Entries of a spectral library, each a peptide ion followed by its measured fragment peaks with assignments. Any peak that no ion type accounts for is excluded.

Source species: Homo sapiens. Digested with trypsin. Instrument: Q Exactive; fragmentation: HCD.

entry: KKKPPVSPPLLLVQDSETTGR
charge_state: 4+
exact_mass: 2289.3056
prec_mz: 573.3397
mz: [129.103,157.098,158.094,175.120,183.152,185.093,200.141,211.145,228.136,232.141,244.095,333.190,434.240,438.199,536.850,563.284,593.394,649.936,650.314,650.437,699.470,765.344,875.389,876.374,893.402,992.466]
intensity: [72,7,14,98,8,9,9,9,18,7,15,17,56,9,32,25,100,70,54,78,18,70,22,31,46,15]
ann: ["b2^2","int. SP-28","y1-17","y1","int. PL-28","int. SP","int. VQ-28","int. PL","int. VQ","y2","int. QD","y3","y4","y8-18^2","b10^2","y5","b11^2","b12^2","y6","b12^2 iso1","b13^2","y7","y8-18","y8-17","y8","y9"]
Certainty: very strong